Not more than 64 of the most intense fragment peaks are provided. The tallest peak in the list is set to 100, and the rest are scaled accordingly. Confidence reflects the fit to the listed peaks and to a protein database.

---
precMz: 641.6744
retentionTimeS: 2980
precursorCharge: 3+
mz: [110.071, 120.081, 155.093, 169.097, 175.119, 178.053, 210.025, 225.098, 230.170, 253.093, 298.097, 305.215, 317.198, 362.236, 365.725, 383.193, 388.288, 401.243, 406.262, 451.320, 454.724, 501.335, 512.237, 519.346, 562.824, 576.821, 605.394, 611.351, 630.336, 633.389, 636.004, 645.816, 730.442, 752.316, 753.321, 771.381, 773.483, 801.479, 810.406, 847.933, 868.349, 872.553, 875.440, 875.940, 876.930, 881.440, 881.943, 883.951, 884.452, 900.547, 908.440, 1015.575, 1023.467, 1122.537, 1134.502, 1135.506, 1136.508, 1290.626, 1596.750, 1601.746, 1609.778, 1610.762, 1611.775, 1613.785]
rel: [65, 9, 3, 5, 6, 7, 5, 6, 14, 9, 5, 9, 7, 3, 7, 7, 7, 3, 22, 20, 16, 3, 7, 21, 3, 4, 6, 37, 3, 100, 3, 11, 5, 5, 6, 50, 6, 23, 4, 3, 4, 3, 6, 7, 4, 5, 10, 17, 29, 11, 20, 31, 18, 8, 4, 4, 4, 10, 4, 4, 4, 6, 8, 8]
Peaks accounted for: 110.071 is immonium H; 169.097 is internal-PA; 225.098 is internal-DH-CO; 253.093 is internal-DH; 298.097 is internal-HC[+57.0215]; 305.215 is whole tag; 383.193 is internal-PAVD; 406.262 is b1; 451.320 is y1; 454.724 is y4^2+; 501.335 is b2-H2O; 512.237 is y5^2+; 519.346 is b2; 576.821 is b8^2+; 605.394 is a3; 611.351 is y2; 633.389 is b3; 636.004 is prec-NH3^3+; 645.816 is y8^2+; 730.442 is b4; 771.381 is y3; 773.483 is a5; 801.479 is b5; 872.553 is a6; 900.547 is b6; 908.440 is y4; 1015.575 is b7; 1023.467 is y5; 1122.537 is y6; 1290.626 is y8
Rank 1: [+304.2071]-TINPAVDHC[+57.0215]C[+57.0215]K[+304.2071]
Match probability: 99%
Formula: C69[13C]14H137N19[15N]4O24S2; Theoretical neutral mass: 1921.9999 Da; Precursor error: +0.7 ppm; Cleavages seen: 10 of 10; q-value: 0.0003; Source protein: Afamin (Afm, O89020)

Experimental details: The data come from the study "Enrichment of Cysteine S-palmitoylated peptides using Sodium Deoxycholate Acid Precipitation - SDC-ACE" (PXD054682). The study covers Acyrthosiphon pisum and Mus musculus. Conditions of this sample: material: tissue membrane protein fraction (pooled TMT mix of six tissues); tmt channels: kidney, heart, brain, liver, brown adipose tissue, white adipose tissue (2 replicates each), tissue mixture; extract: SDC-ACE enriched de-palmitoylated peptides; method: TMTpro labelling, high pH RP fractionation, Orbitrap Exploris 480, HCD; fraction: high pH fraction 05. Proteolytic enzyme: trypsin. The data were collected using HCD fragmentation.